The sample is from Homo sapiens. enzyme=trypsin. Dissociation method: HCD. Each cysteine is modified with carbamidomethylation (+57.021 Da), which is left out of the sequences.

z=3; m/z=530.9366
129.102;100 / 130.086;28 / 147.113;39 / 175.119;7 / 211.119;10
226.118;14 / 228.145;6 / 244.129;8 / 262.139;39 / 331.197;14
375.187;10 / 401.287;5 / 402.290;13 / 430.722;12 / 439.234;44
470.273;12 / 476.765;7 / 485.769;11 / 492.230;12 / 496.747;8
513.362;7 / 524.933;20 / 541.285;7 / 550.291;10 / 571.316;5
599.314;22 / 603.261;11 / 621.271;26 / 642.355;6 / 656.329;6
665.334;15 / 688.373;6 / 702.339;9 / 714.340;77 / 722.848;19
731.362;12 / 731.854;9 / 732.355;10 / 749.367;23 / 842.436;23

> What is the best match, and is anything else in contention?
ARIEEDKKETEDK
Reliability: firm, 99%

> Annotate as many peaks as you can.
129.102: y1-H2O
130.086: y1-NH3
147.113: y1
211.119: b2-NH3
228.145: b2
244.129: y2-H2O
262.139: y2
375.187: y6(2+)
430.722: y7-NH3(2+)
439.234: y7(2+)
470.273: b4
476.765: b8-H2O(2+)
485.769: b8(2+)
492.230: y4
496.747: y8(2+)
524.933: parent-H2O(3+)
541.285: b9-H2O(2+)
550.291: b9(2+)
571.316: a5
599.314: b5
603.261: y5-H2O
621.271: y5
656.329: b11-H2O(2+)
665.334: b11(2+)
714.340: b6
722.848: b12(2+)
731.362: y6-H2O
749.367: y6
842.436: b7

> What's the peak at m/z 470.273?
m/z 470.273 represents b4, namely the first 4 residues (ARIE), charge 1+.

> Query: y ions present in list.
y1, y2, y4, y5, y6, y7 and y8.

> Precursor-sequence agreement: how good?
The expected m/z is 530.9372, making the error -1.1 ppm.

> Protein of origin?
Histone deacetylase 2 (HDAC2, Q92769), residues 445 to 457.